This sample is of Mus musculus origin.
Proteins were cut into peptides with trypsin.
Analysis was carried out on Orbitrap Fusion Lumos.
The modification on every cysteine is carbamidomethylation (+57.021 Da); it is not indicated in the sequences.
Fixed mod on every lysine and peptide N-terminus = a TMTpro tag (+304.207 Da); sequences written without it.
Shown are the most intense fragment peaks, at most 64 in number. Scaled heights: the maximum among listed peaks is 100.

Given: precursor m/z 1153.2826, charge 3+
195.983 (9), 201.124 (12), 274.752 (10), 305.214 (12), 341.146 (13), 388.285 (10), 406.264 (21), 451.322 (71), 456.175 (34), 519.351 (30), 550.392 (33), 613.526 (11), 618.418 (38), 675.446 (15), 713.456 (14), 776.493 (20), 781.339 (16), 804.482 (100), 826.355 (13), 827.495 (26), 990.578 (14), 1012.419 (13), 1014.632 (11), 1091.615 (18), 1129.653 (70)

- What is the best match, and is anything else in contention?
  TLVGEPLDPDQDLQEADILTYNYVK
Assignment confidence: near certain, 99%
Other possibilities: none in contention

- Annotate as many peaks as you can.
  y1 451.322
y2 550.392
y3 713.456
y4 827.495
y6 1091.615
b1 406.264
b2 519.351
b3 618.418
b4 675.446
b5 804.482
b7 1014.632
b8 1129.653
a5 776.493
int. PDQ 341.146
int. DPDQ 456.175
cleaved tag 305.214

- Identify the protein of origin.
  HECT domain E3 ubiquitin protein ligase 4 (Hectd4, E9Q2E4), residues 4151 to 4175.

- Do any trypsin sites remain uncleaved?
  Zero.

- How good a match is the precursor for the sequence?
  Calculated m/z: 1153.2793; error: +2.8 ppm.